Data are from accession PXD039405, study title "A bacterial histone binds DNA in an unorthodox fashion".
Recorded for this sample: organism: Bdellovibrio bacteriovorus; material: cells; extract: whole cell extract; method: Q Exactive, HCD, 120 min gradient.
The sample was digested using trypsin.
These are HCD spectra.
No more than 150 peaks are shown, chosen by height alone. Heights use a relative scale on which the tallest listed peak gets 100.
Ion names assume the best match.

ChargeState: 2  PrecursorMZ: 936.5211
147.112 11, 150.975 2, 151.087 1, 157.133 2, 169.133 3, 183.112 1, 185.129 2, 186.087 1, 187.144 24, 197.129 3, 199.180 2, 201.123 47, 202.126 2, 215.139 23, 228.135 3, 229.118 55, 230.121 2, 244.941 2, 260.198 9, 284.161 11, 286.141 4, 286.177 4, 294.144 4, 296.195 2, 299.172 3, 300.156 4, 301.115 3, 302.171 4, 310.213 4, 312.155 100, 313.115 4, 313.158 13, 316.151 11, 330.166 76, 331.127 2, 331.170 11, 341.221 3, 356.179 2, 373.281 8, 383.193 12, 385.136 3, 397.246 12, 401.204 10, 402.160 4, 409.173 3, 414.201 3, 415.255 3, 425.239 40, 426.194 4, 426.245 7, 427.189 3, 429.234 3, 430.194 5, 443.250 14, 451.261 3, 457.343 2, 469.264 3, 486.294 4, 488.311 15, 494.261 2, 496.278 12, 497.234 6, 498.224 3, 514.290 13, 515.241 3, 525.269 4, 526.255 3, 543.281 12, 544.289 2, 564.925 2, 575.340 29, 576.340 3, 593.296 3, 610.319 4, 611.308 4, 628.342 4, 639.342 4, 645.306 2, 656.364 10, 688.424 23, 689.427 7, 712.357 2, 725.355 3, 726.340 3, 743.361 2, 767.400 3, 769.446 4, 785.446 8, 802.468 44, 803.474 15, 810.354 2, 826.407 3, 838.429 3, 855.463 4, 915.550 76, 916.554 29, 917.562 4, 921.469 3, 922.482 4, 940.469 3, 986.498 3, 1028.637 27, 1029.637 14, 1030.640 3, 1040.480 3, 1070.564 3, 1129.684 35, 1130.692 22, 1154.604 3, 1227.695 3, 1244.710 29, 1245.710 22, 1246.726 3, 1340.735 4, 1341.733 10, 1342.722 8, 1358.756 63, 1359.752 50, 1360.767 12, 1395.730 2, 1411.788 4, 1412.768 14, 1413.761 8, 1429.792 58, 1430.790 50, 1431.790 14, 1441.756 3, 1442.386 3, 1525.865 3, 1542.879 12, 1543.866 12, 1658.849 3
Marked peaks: y1 +K 147.112, y2 +I 260.198, y3 +L 373.281, y4 +D 488.311, y5 +S 575.340, y6 +L 688.424, y7 +N 802.468, y8 +L 915.550, y9 +I 1028.637, y10 +T 1129.684, y11 +D 1244.710, y12 +N 1358.756, y13 +A 1429.792, y14 +L 1542.879, b2 +DL 229.118, b3 +T 330.166, b4 +L 443.250, b5 +A 514.290, b7 +ND 743.361, b10 +TIL 1070.564, y7-NH3 785.446, y11-NH3 1227.695, y12-H2O 1340.735, y12-NH3 1341.733, y13-H2O 1411.788, y13-NH3 1412.768, b3-H2O 312.155, b4-H2O 425.239, b5-H2O 496.278, b6-H2O 610.319, b6-NH3 611.308, b7-H2O 725.355, b9-NH3 940.469, a2 201.123, a3 302.171, a4 415.255, a5 486.294, int(LA-CO) 157.133, int(LA) 185.129, int(AN) 186.087, int(LT-CO) 187.144, int(LT-H2O) 197.129, int(LT) 215.139, int(LN) 228.135, int(TLA) 286.177, int(LAN) 299.172, int(AND) 301.115, int(NDT-H2O) 313.115, int(LSD) 316.151, int(NDT) 331.127, int(ILN) 341.221, int(ANDT) 402.160, int(LAND) 414.201, int(LSDL) 429.234, int(NLSD) 430.194, a2 iso1 202.126, b2 iso1 230.121, b3-H2O iso1 313.158, b3 iso1 331.170, b4-H2O iso1 426.245, y5 iso1 576.340, y6 iso1 689.427, y7 iso1 803.474, y8 iso1 916.554, y8 iso2 917.562, y9 iso1 1029.637, y9 iso2 1030.640, y10 iso1 1130.692, y11 iso1 1245.710, y12 iso1 1359.752, y12 iso2 1360.767, y13-NH3 iso1 1413.761, y13 iso1 1430.790, y13 iso2 1431.790
Peptide candidates:
1. DLTLANDTILNLSDLIK (confident)
Modifications: none
Calculated mass: 1871.0252 Da
Precursor error: +1.3 ppm
Bonds covered: 15 of 16
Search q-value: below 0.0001
Source protein: Outer membrane protein assembly factor BamD (B9G79_17660, A0A1Z3NCS8)
Protein positions: 125-141
Organism: Bdellovibrio bacteriovorus
Order not fixed by the main ion series: D1-L2